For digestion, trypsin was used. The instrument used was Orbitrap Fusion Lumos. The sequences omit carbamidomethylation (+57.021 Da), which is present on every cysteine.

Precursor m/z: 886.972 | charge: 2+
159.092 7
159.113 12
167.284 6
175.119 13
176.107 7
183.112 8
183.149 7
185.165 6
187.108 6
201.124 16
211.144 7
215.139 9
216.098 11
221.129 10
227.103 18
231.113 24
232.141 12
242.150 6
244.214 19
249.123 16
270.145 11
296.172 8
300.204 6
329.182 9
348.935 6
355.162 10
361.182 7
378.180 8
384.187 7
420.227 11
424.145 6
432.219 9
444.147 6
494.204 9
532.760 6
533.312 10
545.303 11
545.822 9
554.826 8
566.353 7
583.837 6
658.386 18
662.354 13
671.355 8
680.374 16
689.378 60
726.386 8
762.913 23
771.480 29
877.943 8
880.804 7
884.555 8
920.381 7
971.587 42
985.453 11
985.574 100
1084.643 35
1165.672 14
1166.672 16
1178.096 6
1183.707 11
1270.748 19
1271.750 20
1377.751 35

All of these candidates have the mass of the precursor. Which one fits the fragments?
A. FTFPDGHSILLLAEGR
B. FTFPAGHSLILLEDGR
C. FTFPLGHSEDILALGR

A.

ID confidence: secure
Labelled peaks:
mz,ion
175.119,y1
232.141,y2
361.182,y3
432.219,y4
545.303,y5
658.386,y6
771.480,y7
884.555,y8
971.587,y9
554.826,y10²⁺
1165.672,y11
1377.751,y13
689.378,y13²⁺
762.913,y14²⁺
249.123,b2
671.355,b12²⁺
545.822,y10-H2O²⁺
680.374,y13-H2O²⁺
231.113,b2-H2O
378.180,b3-H2O
662.354,b12-H2O²⁺
221.129,a2
1166.672,y11 isotope
Probably mixed in: LSSSQSVVPLLELCLK, 2+, precursor 886.99. Ions: b2 201.124, y3 420.227, y4 533.312, y8 985.574, y9 1084.643, y10 1183.707, y11 1270.748